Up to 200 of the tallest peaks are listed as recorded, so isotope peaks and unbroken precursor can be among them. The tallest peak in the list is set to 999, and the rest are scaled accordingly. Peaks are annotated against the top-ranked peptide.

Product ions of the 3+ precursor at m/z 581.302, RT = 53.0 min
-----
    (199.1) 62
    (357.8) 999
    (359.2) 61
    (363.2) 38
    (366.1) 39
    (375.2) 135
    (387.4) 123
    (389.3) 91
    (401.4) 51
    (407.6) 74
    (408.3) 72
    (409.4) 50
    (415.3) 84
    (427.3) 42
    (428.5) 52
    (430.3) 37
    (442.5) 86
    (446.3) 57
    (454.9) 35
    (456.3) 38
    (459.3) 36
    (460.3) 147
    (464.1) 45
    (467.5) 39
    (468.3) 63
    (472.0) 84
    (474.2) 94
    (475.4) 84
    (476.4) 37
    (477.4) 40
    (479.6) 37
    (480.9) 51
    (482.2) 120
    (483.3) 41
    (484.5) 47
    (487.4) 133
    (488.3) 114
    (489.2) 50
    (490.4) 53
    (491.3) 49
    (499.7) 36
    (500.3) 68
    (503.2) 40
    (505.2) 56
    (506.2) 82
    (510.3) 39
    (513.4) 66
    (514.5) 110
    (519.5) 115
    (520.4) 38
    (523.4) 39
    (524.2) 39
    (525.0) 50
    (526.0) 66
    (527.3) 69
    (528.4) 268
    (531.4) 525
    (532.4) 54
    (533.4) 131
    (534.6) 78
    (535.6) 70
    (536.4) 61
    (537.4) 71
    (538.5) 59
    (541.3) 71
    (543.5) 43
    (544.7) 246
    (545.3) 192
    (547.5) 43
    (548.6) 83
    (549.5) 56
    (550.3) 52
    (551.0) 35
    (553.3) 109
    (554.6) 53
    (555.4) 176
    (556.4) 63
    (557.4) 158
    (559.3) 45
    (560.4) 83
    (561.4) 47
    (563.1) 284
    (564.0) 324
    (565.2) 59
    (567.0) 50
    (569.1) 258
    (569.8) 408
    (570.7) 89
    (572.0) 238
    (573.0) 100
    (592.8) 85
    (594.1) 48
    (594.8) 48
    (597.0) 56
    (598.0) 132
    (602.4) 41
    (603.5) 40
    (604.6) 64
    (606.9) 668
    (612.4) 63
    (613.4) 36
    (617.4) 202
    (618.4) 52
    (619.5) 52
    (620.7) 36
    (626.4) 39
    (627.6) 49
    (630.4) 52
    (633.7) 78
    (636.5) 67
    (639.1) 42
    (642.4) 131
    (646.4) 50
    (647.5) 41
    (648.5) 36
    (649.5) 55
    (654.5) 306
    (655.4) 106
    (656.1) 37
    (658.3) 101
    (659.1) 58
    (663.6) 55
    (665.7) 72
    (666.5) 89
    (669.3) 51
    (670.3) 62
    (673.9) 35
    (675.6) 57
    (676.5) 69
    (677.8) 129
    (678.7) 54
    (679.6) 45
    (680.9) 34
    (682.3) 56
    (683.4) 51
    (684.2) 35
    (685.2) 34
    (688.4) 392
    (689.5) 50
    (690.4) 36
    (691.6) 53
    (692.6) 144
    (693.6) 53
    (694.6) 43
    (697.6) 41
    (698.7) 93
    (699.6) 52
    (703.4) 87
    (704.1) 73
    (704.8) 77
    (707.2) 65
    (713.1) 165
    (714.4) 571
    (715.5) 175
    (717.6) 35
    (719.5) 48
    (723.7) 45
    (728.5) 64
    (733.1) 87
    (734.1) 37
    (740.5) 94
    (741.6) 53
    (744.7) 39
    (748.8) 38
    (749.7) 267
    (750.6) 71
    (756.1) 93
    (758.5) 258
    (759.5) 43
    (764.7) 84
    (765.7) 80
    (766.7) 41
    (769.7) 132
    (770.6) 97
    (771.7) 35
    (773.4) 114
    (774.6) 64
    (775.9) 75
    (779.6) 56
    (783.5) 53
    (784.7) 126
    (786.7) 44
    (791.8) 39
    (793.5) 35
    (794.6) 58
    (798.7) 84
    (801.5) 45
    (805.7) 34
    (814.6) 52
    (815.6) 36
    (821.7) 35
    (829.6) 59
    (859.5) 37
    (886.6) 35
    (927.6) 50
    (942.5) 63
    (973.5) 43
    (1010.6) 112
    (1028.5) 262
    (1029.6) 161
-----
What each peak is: 488.3 = y4, 617.4 = y5, 714.4 = y6, 357.8 = y6^2+, 415.3 = y7^2+, 973.5 = y9, 487.4 = y9^2+, 544.7 = y10^2+, 658.3 = y12^2+, 758.5 = y14^2+, 427.3 = b4, 555.4 = b5, 654.5 = b6, 1028.5 = b10, 692.6 = b13^2+, 784.7 = b15^2+, 1010.6 = b10-H2O, 489.2 = y4 13C, 556.4 = b5 13C, 618.4 = y5 13C, 655.4 = b6 13C, 715.5 = y6 13C, 1029.6 = b10 13C
Putative peptide: LISIQVDSGDPEELAR [very strong, 99%]
Modified residues: none
Formula: C74H124N20O28
Intensity explained: 24%
Bond coverage: 11 of 15

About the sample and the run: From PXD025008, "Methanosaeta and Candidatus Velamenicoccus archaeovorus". Experimental condition: run type: fraction series; organism: Methanosaeta and Candidatus Velamenicoccus archaeovorus (enrichment culture); material: cells; medium: methanogenic medium with limonene as carbon source; fraction: gel slice 10. Digestion enzyme: trypsin. MS instrument: LTQ Orbitrap Velos | fragmentation: CID. MS2 resolution: low (0.5 m/z tolerance).